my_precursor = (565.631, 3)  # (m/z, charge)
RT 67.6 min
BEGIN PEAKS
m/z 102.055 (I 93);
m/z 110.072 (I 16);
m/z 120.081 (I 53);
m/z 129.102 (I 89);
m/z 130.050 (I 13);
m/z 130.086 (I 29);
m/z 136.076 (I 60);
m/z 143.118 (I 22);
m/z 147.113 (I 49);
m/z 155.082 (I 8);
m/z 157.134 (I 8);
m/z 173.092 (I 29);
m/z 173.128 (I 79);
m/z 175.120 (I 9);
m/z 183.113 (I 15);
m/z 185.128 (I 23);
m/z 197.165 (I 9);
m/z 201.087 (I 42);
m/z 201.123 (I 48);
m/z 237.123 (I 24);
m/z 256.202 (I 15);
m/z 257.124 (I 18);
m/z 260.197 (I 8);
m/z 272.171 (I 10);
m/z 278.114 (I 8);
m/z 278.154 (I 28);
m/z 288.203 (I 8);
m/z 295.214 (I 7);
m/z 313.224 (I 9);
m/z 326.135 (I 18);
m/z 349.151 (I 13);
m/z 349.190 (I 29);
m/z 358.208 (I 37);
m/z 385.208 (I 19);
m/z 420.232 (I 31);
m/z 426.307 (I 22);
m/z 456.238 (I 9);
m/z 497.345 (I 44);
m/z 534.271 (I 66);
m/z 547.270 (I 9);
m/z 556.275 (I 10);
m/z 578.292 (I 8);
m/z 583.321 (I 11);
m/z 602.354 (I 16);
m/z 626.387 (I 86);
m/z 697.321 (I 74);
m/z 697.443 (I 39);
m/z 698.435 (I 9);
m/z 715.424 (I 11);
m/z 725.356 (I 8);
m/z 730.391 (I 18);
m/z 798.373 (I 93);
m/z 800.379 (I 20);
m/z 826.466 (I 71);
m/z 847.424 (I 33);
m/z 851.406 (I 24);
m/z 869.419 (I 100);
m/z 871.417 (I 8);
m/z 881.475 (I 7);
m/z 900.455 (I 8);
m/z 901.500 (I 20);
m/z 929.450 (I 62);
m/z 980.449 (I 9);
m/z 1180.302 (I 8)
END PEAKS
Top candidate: KLALAEAEATYNAAMK
Match probability: 0.99
PTMs: none | Elemental formula: C74H123N19O24S | Calculated mass: 1693.8709 Da | Explained intensity: 54% | Bonds covered: 10 of 15 | Protein match: Dynein axonemal heavy chain 7 (Dhc36C, A0A6H2EJG3) | Protein positions: 2801-2816 | Stretches of unproven order: K1-A3, A7-E8, A9-Y11
Fragment assignments:
* 102.055 = immonium E
* 129.102 = y1-H2O
* 130.086 = y1-NH3
* 136.076 = immonium Y
* 147.113 = y1
* 155.082 = internal AT-H2O
* 157.134 = internal LA-CO
* 173.092 = internal AT
* 185.128 = internal LA
* 201.087 = internal AE
* 257.124 = internal NAA
* 278.114 = internal YN
* 278.154 = y2
* 295.214 = b3-H2O
* 313.224 = b3
* 349.151 = internal YNA
* 349.190 = y3
* 385.208 = internal ALAE
* 420.232 = y4
* 426.307 = b4
* 497.345 = b5
* 534.271 = y5
* 626.387 = b6
* 826.466 = b8
* 851.406 = y8-H2O
* 869.419 = y8
* 980.449 = y9-H2O

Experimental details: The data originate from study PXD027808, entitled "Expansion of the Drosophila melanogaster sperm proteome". The biological source of the sample is Drosophila melanogaster. Recorded for this sample: strain: w1118; material: sperm from seminal vesicles; time: 7 days old; medium: cornmeal medium. The peptides come from proteins digested with trypsin. Data were collected on Q Exactive.